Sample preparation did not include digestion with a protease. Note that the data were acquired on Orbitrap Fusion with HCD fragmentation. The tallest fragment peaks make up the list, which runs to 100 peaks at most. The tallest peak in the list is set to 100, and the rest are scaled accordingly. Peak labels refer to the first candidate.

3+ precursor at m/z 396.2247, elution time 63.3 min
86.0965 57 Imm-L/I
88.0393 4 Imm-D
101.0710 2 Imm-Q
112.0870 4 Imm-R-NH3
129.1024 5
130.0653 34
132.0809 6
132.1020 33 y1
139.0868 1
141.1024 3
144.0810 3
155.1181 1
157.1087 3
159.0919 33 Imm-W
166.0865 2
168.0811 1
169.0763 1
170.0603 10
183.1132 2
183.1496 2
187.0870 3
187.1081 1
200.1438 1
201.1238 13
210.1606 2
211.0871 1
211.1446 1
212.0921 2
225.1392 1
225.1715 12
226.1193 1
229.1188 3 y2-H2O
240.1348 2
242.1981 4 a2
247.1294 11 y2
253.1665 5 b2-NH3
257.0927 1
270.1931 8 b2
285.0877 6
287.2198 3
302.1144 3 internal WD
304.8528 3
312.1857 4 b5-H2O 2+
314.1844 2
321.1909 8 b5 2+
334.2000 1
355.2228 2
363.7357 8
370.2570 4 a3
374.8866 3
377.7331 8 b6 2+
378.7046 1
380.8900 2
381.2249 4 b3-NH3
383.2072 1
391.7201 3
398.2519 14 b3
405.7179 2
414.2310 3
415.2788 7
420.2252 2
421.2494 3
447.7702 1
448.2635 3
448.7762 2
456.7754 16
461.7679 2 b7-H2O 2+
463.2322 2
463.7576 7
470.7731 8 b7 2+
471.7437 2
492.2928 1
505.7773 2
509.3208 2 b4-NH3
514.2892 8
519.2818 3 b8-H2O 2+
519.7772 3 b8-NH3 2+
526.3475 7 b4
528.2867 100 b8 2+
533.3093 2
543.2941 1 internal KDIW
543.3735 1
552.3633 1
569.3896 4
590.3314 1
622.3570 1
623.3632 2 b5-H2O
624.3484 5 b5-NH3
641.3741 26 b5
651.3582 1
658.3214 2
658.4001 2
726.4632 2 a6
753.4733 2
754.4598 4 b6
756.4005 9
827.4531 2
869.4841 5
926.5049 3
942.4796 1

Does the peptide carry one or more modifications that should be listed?
Modifications to report: none.

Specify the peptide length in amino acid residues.
9 amino acid residues.

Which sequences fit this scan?
RLQKDIWDI
Confidence in the match: high
Competing matches: none in contention

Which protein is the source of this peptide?
Guanylate-binding protein 2 (GBP2, P32456), residues 569 to 577.

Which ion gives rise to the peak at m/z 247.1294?
For m/z 247.1294, the assignment is y2: the last 2 residues (DI), charge 1+.